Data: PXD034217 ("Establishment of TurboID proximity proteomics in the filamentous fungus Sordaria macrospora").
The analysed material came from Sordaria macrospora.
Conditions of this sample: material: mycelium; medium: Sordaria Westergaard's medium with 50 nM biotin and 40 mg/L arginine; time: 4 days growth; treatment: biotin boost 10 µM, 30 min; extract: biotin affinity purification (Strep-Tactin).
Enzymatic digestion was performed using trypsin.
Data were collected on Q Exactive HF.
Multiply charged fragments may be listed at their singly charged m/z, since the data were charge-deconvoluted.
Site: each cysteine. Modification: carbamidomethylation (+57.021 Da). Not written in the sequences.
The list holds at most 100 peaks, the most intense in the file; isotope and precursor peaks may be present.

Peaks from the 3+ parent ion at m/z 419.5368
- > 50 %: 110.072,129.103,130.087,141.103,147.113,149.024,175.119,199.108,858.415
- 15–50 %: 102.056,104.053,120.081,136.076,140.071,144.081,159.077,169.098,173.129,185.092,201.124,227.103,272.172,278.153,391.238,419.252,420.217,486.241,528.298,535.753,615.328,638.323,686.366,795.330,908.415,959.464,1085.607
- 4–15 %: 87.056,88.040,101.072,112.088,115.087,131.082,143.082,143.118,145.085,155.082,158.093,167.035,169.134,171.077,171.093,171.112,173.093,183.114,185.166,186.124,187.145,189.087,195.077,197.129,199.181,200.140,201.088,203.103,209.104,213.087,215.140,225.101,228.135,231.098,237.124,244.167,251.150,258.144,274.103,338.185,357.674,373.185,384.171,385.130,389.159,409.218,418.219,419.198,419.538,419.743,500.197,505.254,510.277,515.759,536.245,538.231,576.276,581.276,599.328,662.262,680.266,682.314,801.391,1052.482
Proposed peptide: APETGDASHLMK (prob. 99%)
PTMs: none | Molecular formula: C52H85N15O19S | Calculated monoisotopic mass: 1255.5867 Da | Error: +1.5 ppm | Intensity explained: 41% | Cleavages seen: 10 of 11 | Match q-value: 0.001 | Protein's organism: Sordaria macrospora | Measured neutral mass: 1255.589 Da
Identified fragments: immonium D = 88.04, immonium E = 102.06, immonium M = 104.05, immonium H = 110.07, y1-18 = 129.10, y1-17 = 130.09, a2 = 141.10, y1 = 147.11, b2 = 169.10, int(TGD) = 274.10, y2 = 278.15, int(SHL) = 338.19, y3 = 391.24, int(ASHL) = 409.22, parent(3+) = 419.54, int(PETGD) = 500.20, y4 = 528.30, y10-18(2+) = 535.75, y10-17(2+) = 536.25, y5 = 615.33, y6 = 686.37, y7 = 801.39, y8 = 858.42, y9 = 959.46